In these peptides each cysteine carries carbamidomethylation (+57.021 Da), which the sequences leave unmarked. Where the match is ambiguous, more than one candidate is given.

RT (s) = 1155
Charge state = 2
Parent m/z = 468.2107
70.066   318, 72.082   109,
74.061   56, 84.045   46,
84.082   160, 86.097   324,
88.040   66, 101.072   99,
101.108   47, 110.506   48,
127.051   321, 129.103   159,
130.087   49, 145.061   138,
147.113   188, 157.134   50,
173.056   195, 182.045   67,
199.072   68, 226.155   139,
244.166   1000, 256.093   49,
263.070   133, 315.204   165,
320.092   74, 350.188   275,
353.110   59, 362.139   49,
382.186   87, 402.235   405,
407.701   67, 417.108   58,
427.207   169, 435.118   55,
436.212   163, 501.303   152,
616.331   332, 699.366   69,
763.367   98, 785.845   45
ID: GDM(ox)DVSAPK (confidence 99%)
Formula: C37H62N10O16S
Mass error: +0.3 ppm
Bonds covered: 7 of 8
From protein: AHNAK nucleoprotein (AHNAK, A0A671VWS5)
Protein positions: 6004-6012
Stretches of unproven order: G1-D2
Fragment ions: 244.166 [y2]; 402.235 [y4]; 616.331 [y6]; 70.066 [Imm-P]; 350.188 [y7-CH4SO++]; 173.056 [b2]; 147.113 [y1]; 315.204 [y3]; 436.212 [precursor-CH4SO++]; 84.082 [Imm-K-NH3]; 129.103 [y1-H2O]; 501.303 [y5]; 226.155 [y2-H2O]; 145.061 [a2]; 263.070 [internal DM(ox)]; 72.082 [Imm-V]; 763.367 [y7]; 382.186 [y7++]; 320.092 [b3]; 699.366 [y7-CH4SO]; 88.040 [Imm-D]; 417.108 [b4-H2O]; 435.118 [b4]; 130.087 [y1-NH3]; 362.139 [internal M(ox)DV]; 256.093 [b3-CH4SO]; 101.108 [Imm-K]

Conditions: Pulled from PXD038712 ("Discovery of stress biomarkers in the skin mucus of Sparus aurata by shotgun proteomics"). Sample organism: Sparus aurata. Sample details: material: skin mucus; treatment: hypoxia. Peptides were produced with trypsin as the protease. What were the spectra measured on? Q Exactive.